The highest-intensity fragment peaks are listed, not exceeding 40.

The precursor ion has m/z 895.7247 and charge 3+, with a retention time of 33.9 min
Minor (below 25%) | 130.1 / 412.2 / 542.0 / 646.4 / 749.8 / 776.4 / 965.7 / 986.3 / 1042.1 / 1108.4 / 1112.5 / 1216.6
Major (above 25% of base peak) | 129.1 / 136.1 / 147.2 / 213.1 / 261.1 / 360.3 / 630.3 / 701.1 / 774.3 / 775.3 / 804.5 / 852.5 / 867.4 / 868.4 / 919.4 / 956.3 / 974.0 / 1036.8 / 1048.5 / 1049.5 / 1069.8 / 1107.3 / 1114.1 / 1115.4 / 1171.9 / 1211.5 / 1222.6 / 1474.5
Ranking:
1. SSERWQPDTEEEYEDSSGNVVNK (very strong, 99%)
PTMs: none
Elemental formula: C111H165N31O47
Share of listed intensity explained: 57%
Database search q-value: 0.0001
Residues the ladder does not order: S1-W5, P7-D8, T9-E10, G18-N19
Peak assignments: 774.3 = b6; 129.1 = y1-H2O; 1048.5 = y10; 775.3 = b6 13C; 261.1 = y2; 919.4 = y9; 804.5 = y8; 136.1 = immonium Y; 1211.5 = y11; 630.3 = y6; 360.3 = y3; 1049.5 = y10 13C; 1474.5 = b12; 1114.1 = b19^2; 147.2 = y1; 956.3 = y17^2; 1216.6 = b10; 986.3 = b8; 646.4 = b5

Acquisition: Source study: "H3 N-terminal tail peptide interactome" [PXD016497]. Organism: Xenopus laevis. The sample: material: egg extract; extract: biotinylated H3.3 N-terminal tail peptide pull-down, streptavidin beads. Proteolysis: trypsin. Fragmentation by HCD; spectra measured on Orbitrap Fusion. The fragment scans are low resolution (about ±0.5 m/z).